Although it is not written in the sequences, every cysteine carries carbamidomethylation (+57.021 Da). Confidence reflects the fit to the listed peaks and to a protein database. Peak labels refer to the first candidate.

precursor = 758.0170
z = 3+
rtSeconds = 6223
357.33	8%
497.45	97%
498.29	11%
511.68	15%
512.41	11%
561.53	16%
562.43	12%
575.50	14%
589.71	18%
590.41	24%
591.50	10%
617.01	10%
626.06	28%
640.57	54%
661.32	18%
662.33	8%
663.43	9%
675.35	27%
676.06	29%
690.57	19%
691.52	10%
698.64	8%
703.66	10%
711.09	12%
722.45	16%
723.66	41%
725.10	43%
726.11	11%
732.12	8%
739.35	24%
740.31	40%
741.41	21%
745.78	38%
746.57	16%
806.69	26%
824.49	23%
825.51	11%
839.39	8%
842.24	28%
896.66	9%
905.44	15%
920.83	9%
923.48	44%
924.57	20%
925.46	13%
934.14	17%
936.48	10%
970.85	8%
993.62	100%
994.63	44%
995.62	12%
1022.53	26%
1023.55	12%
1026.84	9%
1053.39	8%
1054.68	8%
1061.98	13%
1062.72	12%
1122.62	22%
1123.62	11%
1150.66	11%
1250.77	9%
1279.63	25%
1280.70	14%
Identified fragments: no ion series assigned
Peptide matches: no confident match

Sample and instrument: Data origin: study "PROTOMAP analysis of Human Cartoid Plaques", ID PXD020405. Organism of origin: Homo sapiens. Sample details: material: carotid atherosclerotic plaque tissue; clinical group: carotid atherosclerosis; method: SDS-PAGE in-gel tryptic digest, label-free LC-MS/MS; fraction: gel band 7. Digestion protease: trypsin. Fragmentation by CID. Expect fragment mass errors of up to 0.5 m/z.